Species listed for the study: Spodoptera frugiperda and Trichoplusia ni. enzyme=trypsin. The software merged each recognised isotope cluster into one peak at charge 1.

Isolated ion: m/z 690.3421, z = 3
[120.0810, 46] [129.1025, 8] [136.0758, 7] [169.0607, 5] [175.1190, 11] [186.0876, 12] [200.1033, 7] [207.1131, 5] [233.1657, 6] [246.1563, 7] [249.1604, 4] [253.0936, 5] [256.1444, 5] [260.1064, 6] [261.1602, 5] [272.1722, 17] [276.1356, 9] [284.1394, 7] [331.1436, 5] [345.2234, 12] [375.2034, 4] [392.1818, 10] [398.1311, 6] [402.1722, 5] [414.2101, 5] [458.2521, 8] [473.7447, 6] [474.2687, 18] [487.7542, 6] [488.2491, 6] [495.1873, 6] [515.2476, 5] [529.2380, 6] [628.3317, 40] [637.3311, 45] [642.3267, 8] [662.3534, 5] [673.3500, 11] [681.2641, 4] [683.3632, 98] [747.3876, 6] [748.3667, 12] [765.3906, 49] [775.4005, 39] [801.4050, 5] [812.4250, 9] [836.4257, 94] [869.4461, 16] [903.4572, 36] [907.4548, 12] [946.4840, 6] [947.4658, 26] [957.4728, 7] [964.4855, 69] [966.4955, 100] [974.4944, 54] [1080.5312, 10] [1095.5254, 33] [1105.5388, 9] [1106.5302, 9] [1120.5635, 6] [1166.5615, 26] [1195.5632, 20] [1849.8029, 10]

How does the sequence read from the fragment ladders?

The precursor ion at m/z 690.3421 carries charge 3+, so its neutral mass is 2068.004 Da.

Start at 19.018 (water plus a proton) and follow the y series from the C-terminus:
y1 175.1190: +156.1012 = R
y2 246.1563: +71.0373 = A
y3 345.2234: +99.0671 = V
y4 474.2687: +129.0453 = E
y5 637.3311: +163.0624 = Y
y6 765.3906: +128.0595 = Q
y7 836.4257: +71.0351 = A
y8 964.4855: +128.0598 = Q
y9 1095.5254: +131.0399 = M
y10 1166.5615: +71.0361 = A
How far from the last y ion to MH+? 902.45 = a gap, left open

Reading from the N-terminal end, the b series starts at a proton (1.007):
b? 515.2476: +514.2403 = a gap, left open
b? 628.3317: +113.0841 = L/I
b? 775.4005: +147.0688 = F
b? 903.4572: +128.0567 = Q
b? 974.4944: +71.0372 = A
b? 1105.5388: +131.0444 = M

These singly charged ions give only part of the sequence: [514.2403 Da]LFQAMQAQYEVAR. Leu and Ile weigh the same, so both are written L.

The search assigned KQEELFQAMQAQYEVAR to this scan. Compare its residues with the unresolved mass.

The gap of 514.2403 is KQEE, calculated 514.239.
Peptide mass: 2068.005 Da (calculated).

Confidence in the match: high
Annotated peaks: y7 at 836.4257, y8 at 964.4855, b8 at 974.4944, y6 at 765.3906, b2-18^2 at 120.0810, y5 at 637.3311, b5 at 628.3317, b6 at 775.4005, b7 at 903.4572, y9 at 1095.5254, y8-17 at 947.4658, y10 at 1166.5615, y4 at 474.2687, y6-17 at 748.3667, y3 at 345.2234, y1 at 175.1190, int(YEV) at 392.1818, int(FQ) at 276.1356, b9 at 1105.5388, y2 at 246.1563, b8-17 at 957.4728, Y immonium at 136.0758, int(QA) at 200.1033, b8^2 at 487.7542, int(LF-28) at 233.1657, int(MQ) at 260.1064, y8-18 at 946.4840, y8-18^2 at 473.7447, b4 at 515.2476, int(QAM) at 331.1436, int(LF) at 261.1602